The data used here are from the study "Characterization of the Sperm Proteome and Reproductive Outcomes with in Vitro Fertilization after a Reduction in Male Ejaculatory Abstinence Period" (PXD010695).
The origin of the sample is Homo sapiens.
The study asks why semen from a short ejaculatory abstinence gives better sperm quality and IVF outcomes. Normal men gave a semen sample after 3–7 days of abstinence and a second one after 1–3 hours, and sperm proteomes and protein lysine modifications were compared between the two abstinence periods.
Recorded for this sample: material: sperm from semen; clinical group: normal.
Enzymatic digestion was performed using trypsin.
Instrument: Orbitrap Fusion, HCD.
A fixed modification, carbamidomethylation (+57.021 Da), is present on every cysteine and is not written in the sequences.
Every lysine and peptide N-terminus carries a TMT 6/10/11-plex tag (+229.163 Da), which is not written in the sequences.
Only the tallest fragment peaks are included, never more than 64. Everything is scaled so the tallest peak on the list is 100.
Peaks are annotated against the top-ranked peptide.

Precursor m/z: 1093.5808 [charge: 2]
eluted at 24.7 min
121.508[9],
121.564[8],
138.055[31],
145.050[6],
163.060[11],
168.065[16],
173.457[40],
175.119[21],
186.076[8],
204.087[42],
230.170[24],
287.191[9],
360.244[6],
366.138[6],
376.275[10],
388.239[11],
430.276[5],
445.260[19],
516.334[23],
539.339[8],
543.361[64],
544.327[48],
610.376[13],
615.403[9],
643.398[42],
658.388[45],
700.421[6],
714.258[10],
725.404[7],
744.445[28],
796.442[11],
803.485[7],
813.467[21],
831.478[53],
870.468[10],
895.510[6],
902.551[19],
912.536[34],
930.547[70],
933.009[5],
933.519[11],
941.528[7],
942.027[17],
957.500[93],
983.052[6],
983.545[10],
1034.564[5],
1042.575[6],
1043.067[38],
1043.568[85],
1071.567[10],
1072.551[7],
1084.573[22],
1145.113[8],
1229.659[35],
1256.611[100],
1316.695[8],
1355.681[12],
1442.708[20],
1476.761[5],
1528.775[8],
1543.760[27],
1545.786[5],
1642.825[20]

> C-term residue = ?
Arginine, symbol R.

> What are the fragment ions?
y1 +R: 175.119
y4 +AAL: 430.276
y5 +I: 543.361
y6 +D: 658.388
y8 +PD: 870.468
y9 +S: 957.500
y12 +PSD: 1256.611
y13 +V: 1355.681
y14 +S: 1442.708
y15 +T: 1543.760
y16 +V: 1642.825
b1 +G: 287.191
b2 +T: 388.239
b3 +G: 445.260
b4 +V: 544.327
b5 +V: 643.398
b6 +T: 744.445
b7 +S: 831.478
b8 +V: 930.547
b11 +PSD: 1229.659
b12 +S: 1316.695
b14 +PD: 1528.775
b7-H2O: 813.467
b8-H2O: 912.536
a2: 360.244
a4: 516.334
a5: 615.403
a7: 803.485
a8: 902.551
precursor-H2O^2: 1084.573
tag ion: 230.170

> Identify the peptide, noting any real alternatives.
GTGVVTSVPSDSPDDIAALR (99%)

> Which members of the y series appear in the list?
y1, y4, y5, y6, y8, y9, y12, y13, y14, y15 and y16.

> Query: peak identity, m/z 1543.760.
mz=1543.760; ion=y15; description=the last 15 residues (TSVPSDSPDDIAALR), charge 1+

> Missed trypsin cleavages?
No.

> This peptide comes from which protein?
Leucine--tRNA ligase, cytoplasmic (LARS1, Q9P2J5), residues 385 to 404.